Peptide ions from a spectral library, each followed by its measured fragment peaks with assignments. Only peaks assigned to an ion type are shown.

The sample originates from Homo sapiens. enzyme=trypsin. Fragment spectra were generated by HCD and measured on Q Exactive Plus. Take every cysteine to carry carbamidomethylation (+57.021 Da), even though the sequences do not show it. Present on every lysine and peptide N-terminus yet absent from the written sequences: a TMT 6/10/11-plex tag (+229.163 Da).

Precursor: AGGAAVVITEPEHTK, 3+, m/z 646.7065
197.128	6	int. IT-H2O
199.107	4	int. EP-CO
215.139	3	int. IT
227.102	4	int. EP
230.169	20	intact tag
231.097	2	int. TE
239.113	3	int. HT
267.108	3	int. EH
298.688	16	y3-H2O 2+
301.206	3	b1
307.694	16	y3 2+
330.232	5	a2
363.209	3	y4-H2O 2+
364.160	3	int. PEH
372.214	3	y4 2+
376.274	26	y1
411.736	5	y5-H2O 2+
415.248	3	b3
420.741	14	y5 2+
458.291	2	a4
459.311	3	y2-H2O
476.257	4	y6-H2O 2+
477.322	42	y2
486.286	12	b4
529.328	5	a5
557.322	66	b5
596.369	5	y3-H2O
614.380	25	y3
628.395	8	a6
656.390	100	b6
725.412	4	y4-H2O
727.463	4	a7
743.422	9	y4
755.458	68	b7
822.464	5	y5-H2O
840.474	50	y5
868.542	14	b8
951.506	5	y6-H2O
951.578	6	b9-H2O
969.517	4	y6
969.589	6	b9
1052.554	2	y7-H2O
1070.564	11	y7
1080.620	3	b10-H2O
1098.631	5	b10
1183.646	3	y8
Chance of being right: 0.99

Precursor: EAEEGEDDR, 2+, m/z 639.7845
157.108	3	y1-H2O
158.092	11	y1-NH3
159.076	2	int. EG-CO
175.119	75	y1
187.071	3	int. EG
201.086	2	int. AE
230.170	25	intact tag
231.061	3	int. DD
272.135	2	y2-H2O
273.119	11	y2-NH3
290.146	100	y2
302.097	2	int. GED
331.217	8	a1
359.212	22	b1
388.145	4	y3-NH3
402.254	3	a2
405.172	7	y3
430.249	9	b2
531.296	5	a3
559.291	21	b3
591.235	13	y5
630.786	2	prec-H2O 2+
660.340	5	a4
688.334	20	b4
702.265	2	y6-H2O
720.278	8	y6
727.345	2	b5-H2O
745.354	13	b5
846.402	6	a6
849.319	5	y7
856.389	2	b6-H2O
874.398	14	b6
920.357	16	y8
971.409	3	b7-H2O
989.424	47	b7
1104.458	13	b8
Chance of being right: 0.99

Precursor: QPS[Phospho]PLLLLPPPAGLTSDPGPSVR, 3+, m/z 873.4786
167.117	3	int. PP-CO
169.096	3	int. PA
175.118	9	y1
183.148	3	int. PL-CO
195.112	5	int. PP
211.143	3	int. PL
226.117	6	int. PAG
230.169	16	intact tag
323.170	2	int. PPAG
358.226	21	b1
420.222	4	int. PPPAG
524.300	20	b3-H3PO4
595.317	3	y6-NH3
612.342	100	y6
675.850	11	y14 2+
724.375	6	y15 2+
734.435	6	b5-H3PO4
832.412	17	b5
847.519	9	b6-H3PO4
915.448	4	y9
917.503	2	a6
945.494	18	b6
960.601	10	b7-H3PO4
1058.581	6	b7
1073.685	9	b8-H3PO4
1156.591	3	y12
1171.663	3	b8
1253.641	13	y13
1350.690	9	y14
1447.744	17	y15
Chance of being right: 0.99

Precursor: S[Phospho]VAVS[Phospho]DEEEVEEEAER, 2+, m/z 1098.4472
175.118	68	y1
230.169	100	intact tag
375.196	35	y3
397.166	32	b1
398.257	60	b2-H3PO4
469.294	30	b3-H3PO4
504.238	26	y4
567.271	19	b3
568.361	14	b4-H3PO4
633.279	26	y5
666.339	14	b4
762.321	14	y6
861.389	27	y7
990.430	16	y8
1119.473	18	y9
1230.500	12	y10-H2O
1231.508	16	y10-H2O M+1
1248.515	33	y10
1363.543	12	y11
1364.542	19	y11 M+1
1432.560	20	y12-H3PO4
1531.630	13	y13-H3PO4
1602.664	20	y14-H3PO4
Chance of being right: 0.99

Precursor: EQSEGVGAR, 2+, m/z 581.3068
157.108	6	y1-H2O
158.092	32	y1-NH3
175.119	100	y1
229.129	9	y2-NH3
230.170	72	intact tag
246.155	7	y2
285.166	7	y3-H2O
286.150	39	y3-NH3
303.177	52	y3
331.217	21	a1
359.211	23	b1
385.218	4	y4-NH3
459.266	47	y5
487.270	28	b2
572.300	8	prec-H2O 2+
572.791	6	prec-NH3 2+
574.302	19	b3
588.309	6	y6
675.347	24	y7
703.344	30	b4
760.365	82	b5
785.387	8	y8-H2O
786.372	7	y8-NH3
803.398	41	y8
831.440	21	a6
841.421	6	b6-H2O
859.434	52	b6
916.454	35	b7
959.492	6	a8
987.489	10	b8
Chance of being right: 0.99